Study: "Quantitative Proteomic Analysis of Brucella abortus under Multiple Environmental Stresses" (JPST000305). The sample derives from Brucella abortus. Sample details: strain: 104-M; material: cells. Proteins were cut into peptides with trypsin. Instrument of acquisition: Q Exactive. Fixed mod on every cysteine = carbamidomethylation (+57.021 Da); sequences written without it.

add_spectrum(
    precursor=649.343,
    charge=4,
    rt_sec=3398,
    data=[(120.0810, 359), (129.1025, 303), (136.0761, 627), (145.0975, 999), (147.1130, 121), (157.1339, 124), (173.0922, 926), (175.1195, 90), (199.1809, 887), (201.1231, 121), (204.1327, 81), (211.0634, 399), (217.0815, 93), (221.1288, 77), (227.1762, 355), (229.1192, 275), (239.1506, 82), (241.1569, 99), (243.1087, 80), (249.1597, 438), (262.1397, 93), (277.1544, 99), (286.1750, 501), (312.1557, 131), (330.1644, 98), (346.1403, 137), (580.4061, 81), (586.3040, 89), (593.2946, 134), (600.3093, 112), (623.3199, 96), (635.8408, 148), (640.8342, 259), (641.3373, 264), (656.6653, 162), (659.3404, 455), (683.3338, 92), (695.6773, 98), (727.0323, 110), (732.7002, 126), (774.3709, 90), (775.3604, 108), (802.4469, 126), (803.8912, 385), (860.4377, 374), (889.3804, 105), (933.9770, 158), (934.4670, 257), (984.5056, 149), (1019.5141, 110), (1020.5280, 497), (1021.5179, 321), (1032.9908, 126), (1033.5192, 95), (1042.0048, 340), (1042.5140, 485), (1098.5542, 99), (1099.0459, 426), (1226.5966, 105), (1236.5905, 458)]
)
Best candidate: TAIILDTFLNQKPIHDN[+0.9840]GPDKDK [0.95]
Mods: deamidation on N17 | Molecular formula: C115H184N30O38 | Explained intensity: 62% | Backbone bonds with an ion: 14 of 22 | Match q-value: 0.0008 | Residues whose order the peaks leave open: T1-A2, N10-K12, P13-H15, G18-K21
Assignments:
imm F: 120.0810
y_1-18: 129.1025
a_2: 145.0975
y_1: 147.1130
b_2: 173.0922
int(II-28): 199.1809
int(LD-28): 201.1231
int(DT): 217.0815
int(II): 227.1762
int(LD): 229.1192
int(NQ): 243.1087
y_2: 262.1397
b_3: 286.1750
int(LDT-18): 312.1557
int(LDT): 330.1644
y_6-18: 641.3373
y_17^3: 656.6653
y_6: 659.3404
y_19^3: 732.7002
y_7: 774.3709
y_14^2: 803.8912
y_15^2: 860.4377
y_8: 889.3804
y_16^2: 933.9770
y_17^2: 984.5056
y_18-18^2: 1032.9908
y_18^2: 1042.0048
y_18^2 13C: 1042.5140
y_19^2: 1098.5542
y_11: 1236.5905